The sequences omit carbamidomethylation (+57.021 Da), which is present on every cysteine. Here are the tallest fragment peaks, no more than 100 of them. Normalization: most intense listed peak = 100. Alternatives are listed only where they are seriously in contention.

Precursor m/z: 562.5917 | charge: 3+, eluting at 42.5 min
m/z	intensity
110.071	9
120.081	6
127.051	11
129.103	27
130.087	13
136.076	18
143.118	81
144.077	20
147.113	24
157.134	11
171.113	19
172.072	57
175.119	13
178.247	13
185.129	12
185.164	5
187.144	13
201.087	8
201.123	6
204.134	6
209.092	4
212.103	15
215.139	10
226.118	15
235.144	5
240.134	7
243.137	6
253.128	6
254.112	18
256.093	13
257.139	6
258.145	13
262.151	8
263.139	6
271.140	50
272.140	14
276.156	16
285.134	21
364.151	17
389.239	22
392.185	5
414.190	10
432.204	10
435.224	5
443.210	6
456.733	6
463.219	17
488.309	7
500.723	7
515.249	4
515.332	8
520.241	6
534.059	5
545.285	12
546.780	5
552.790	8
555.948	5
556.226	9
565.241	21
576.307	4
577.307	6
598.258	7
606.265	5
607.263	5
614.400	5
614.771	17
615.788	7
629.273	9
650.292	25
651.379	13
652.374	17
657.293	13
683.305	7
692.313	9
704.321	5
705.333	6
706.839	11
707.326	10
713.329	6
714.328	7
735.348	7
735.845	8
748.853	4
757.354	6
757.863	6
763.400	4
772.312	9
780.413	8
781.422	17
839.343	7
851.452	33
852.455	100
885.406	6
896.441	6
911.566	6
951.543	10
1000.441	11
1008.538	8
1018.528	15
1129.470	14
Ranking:
1. GSELAVEDLN[+0.9840]HEESR - 0.99
Modified residues: deamidation on N10
Formula: C68H108N20O30
Monoisotopic mass: 1684.7540 Da
Explained intensity: 17%
Cleavages seen: 11 of 14
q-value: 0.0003
Order not fixed by the main ion series: G1-E3
Matched peaks: 110.07 = imm. H; 127.05 = b2-H2O+; 175.12 = y1+; 256.09 = b3-H2O+; 262.15 = y2+; 443.21 = y7++; 500.72 = y8++; 520.24 = y4+; 556.23 = y9-H2O++; 565.24 = y9++; 606.27 = y10-NH3++; 614.77 = y10++; 650.29 = y11++; 657.29 = y5+; 706.84 = y12++; 772.31 = y6+; 885.41 = y7+; 896.44 = b9-H2O+; 1000.44 = y8+; 1129.47 = y9+

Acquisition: The sample originates from Moorella thermoacetica ATCC 39073. Experimental condition: strain: ATCC 39073. Enzyme used for proteolysis: trypsin. The peptide ions were fragmented by HCD; the mass spectrometer was Orbitrap Fusion Lumos.